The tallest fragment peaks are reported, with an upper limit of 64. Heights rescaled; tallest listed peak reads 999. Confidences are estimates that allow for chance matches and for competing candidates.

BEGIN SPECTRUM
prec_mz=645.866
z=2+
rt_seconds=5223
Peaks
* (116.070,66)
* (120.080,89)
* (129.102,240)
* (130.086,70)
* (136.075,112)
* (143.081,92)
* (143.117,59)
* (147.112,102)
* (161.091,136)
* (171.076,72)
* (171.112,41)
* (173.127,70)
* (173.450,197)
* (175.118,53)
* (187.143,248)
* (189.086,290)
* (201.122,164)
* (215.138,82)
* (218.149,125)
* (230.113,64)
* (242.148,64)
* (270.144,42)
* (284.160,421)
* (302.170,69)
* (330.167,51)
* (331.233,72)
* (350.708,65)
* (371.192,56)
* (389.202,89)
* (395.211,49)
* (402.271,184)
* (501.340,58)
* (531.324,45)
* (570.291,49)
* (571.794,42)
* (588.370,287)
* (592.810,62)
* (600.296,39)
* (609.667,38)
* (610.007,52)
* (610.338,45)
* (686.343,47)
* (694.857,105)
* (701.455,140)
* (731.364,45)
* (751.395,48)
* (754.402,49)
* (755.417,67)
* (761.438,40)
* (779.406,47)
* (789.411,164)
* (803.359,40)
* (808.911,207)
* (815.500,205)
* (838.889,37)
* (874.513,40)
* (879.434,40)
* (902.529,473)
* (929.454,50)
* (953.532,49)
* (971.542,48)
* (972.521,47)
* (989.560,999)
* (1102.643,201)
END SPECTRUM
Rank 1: STISSNLSVALAK (confident, 99%)
Formula: C55H99N15O20
Share of listed intensity explained: 66%
Bond coverage: 11 of 12
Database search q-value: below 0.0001
Order not shown by the fragments: S1-T2
Explained peaks: {"y1": 147.11, "y2": 218.15, "y3": 331.23, "y4": 402.27, "y5": 501.34, "y6": 588.37, "y7": 701.46, "y8": 815.50, "y9": 902.53, "y10": 989.56, "y11": 1102.64, "b2": 189.09, "b3": 302.17, "b4": 389.20, "y1-H2O": 129.10, "y1-NH3": 130.09, "y2-NH3": 201.12, "y10-H2O": 971.54, "b2-H2O": 171.08, "b3-H2O": 284.16, "b4-H2O": 371.19, "a2": 161.09, "int. VA-CO": 143.12, "int. VA": 171.11, "int. TI-CO": 187.14, "int. TI": 215.14}

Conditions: The sample: material: cell lysate; treatment: vehicle (DMSO); time: 4 h. Peptides were produced with trypsin as the protease. The mass spectrometer was Orbitrap Fusion.